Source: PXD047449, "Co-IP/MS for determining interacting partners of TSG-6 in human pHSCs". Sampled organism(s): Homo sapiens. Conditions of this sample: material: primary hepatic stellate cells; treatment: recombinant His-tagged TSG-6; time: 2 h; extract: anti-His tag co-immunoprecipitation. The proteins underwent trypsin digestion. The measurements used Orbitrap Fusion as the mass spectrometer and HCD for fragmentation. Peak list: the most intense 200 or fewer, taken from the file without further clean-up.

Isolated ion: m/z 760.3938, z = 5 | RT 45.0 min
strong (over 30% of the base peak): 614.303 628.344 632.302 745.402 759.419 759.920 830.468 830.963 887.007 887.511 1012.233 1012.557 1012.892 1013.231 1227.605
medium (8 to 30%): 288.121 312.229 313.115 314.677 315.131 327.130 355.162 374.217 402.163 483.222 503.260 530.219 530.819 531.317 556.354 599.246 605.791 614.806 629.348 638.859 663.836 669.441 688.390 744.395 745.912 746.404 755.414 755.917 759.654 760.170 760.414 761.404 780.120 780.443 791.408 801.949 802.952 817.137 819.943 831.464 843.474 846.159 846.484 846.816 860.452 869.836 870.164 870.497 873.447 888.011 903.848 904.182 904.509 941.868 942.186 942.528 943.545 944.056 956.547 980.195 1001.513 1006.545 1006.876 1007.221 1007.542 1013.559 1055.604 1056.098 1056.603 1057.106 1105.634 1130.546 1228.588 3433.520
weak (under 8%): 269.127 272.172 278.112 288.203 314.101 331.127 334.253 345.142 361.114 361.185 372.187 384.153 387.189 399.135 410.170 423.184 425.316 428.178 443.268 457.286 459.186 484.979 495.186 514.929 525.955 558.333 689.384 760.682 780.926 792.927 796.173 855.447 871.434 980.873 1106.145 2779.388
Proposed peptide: NTDQASM[+15.9949]PDNTAAQKVSHLLGINVTDFTRGILTPR
Assignment confidence: very strong, 99%
PTMs: oxidation on M7
Formula: C161H265N49O55S
Monoisotopic mass: 3796.9166 Da
Intensity explained: 32%
Bond coverage: 17 of 34
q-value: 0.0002
Protein match: Myosin-9 (MYH9, P35579)
Residues: 359-393
Stretches of unproven order: N1-D3, S6-M7, P8-T11, A13-V16, S17-H18, T25-D26, T28-T33, P34-R35
Fragment ions: 272.172: y2; 457.286: y8²⁺; 530.819: y9²⁺; 638.859: y11²⁺; 688.390: y12²⁺; 745.402: y13²⁺; 801.949: y14²⁺; 830.468: y15²⁺; 887.007: y16²⁺; 943.545: y17²⁺; 1055.604: y19²⁺; 846.159: y23³⁺; 869.836: y24³⁺; 1012.233: y28³⁺; 331.127: b3; 459.186: b4; 530.219: b5; 313.115: b3-H2O; 314.101: b3-NH3; 599.246: b6-H2O; 315.131: int. DQA; 327.130: int. PDN; 345.142: int. TDQ; 372.187: int. TAAQ; 402.163: int. DQAS; 428.178: int. PDNT; 531.317: y9²⁺ 13C; 830.963: y15²⁺ 13C; 831.464: y15²⁺ 13C2; 870.164: y24³⁺ 13C; 870.497: y24³⁺ 13C2; 887.511: y16²⁺ 13C; 888.011: y16²⁺ 13C2; 1056.098: y19²⁺ 13C; 1056.603: y19²⁺ 13C2; 1057.106: y19²⁺ 13C3